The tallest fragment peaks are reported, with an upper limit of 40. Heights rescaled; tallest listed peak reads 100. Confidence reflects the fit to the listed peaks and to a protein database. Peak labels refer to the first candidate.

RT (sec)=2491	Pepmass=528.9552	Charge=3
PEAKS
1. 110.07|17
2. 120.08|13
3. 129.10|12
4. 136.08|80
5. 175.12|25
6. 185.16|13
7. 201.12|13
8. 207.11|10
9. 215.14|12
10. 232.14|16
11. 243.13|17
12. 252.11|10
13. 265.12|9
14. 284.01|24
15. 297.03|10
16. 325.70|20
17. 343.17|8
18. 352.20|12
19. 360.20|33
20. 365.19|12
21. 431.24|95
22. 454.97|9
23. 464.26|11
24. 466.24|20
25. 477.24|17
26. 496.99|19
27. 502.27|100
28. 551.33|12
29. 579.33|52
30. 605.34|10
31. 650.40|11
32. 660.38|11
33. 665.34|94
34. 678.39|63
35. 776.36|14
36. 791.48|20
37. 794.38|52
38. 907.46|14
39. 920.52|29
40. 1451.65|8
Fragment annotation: y1+ (175.12); y2+ (232.14); y3+ (360.20); y4+ (431.24); y5+ (502.27); y6+ (665.34); y7+ (794.38); y8+ (907.46); b2+ (215.14); b3+ (352.20); b4+ (466.24); b5+ (579.33); b6+ (678.39); b7+ (791.48); b8+ (920.52); y3-NH3+ (343.17); b6-H2O+ (660.38); a5+ (551.33); a6+ (650.40); IQ(+0.98) internal (243.13); HN internal (252.11); LHN internal (365.19); HNLV internal (464.26); imm H (110.07); imm Y (136.08)
Hits:
1) TLHNLVIQ(+0.98)YAAQGR 99%
Error: +1.1 ppm; Backbone bonds with an ion: 12 of 13; Source protein: Kinesin light chain 4 (KLC4, Q9NSK0); Protein positions: 213-226; Precursor neutral mass: 1583.844 Da

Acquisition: The sample is from Homo sapiens. Peptides were generated by digestion with trypsin. Tandem mass spectra were obtained by HCD.